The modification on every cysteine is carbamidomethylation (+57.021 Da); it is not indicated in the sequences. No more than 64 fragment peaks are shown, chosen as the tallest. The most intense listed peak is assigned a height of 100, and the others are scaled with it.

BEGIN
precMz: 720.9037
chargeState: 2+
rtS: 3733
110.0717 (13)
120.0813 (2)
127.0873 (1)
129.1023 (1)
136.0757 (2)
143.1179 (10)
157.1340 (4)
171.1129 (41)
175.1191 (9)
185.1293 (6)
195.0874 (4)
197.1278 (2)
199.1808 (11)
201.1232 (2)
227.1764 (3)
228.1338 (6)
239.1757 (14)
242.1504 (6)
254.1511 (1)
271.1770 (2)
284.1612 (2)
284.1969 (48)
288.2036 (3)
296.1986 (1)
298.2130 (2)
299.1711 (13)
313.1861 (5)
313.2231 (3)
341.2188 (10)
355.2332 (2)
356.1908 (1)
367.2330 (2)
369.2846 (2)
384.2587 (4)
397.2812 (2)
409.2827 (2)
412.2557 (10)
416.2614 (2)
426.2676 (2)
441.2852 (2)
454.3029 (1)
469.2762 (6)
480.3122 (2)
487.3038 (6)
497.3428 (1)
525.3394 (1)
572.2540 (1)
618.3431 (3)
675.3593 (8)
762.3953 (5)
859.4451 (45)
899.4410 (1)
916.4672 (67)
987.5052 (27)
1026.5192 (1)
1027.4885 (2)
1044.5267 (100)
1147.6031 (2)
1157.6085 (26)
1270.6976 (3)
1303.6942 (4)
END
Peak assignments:
175.1191 → y1+ +R
288.2036 → y2+ +L
416.2614 → y3+ +Q
487.3038 → y4+ +A
618.3431 → y5+ +M
675.3593 → y6+ +G
762.3953 → y7+ +S
859.4451 → y8+ +P
916.4672 → y9+ +G
987.5052 → y10+ +A
1044.5267 → y11+ +G
1157.6085 → y12+ +I
1270.6976 → y13+ +I
171.1129 → b2+ +VA
284.1969 → b3+ +I
397.2812 → b4+ +I
454.3029 → b5+ +G
525.3394 → b6+ +A
271.1770 → y2-NH3+
899.4410 → y9-NH3+
1026.5192 → y11-H2O+
143.1179 → a2+
369.2846 → a4+
497.3428 → a6+
157.1340 → int AI-CO
185.1293 → int AI
199.1808 → int II-CO
227.1764 → int II
242.1504 → int QL
298.2130 → int AII
299.1711 → int IGAG
313.1861 → int AQL
355.2332 → int AIIG
572.2540 → int PSGMAQ
ID: VAIIGAGPSGMAQLR
Conf.: secure, 99%
Not ruled out: none in contention
Mods: none
Elemental formula: C62H109N19O18S
Monoisotopic mass: 1439.7919 Da
Precursor mass error: +0.7 ppm
Explained intensity: 82%
Bonds covered: 13 of 14
Protein: Trimethylamine monooxygenase (PWF71_00465, A0AAJ5VBF2)
Neutral mass: 1439.793 Da

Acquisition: The sample was sourced from Microbacterium sp. Conditions of this sample: strain: HG3. Cleavage enzyme: trypsin. Instrument | Q Exactive HF.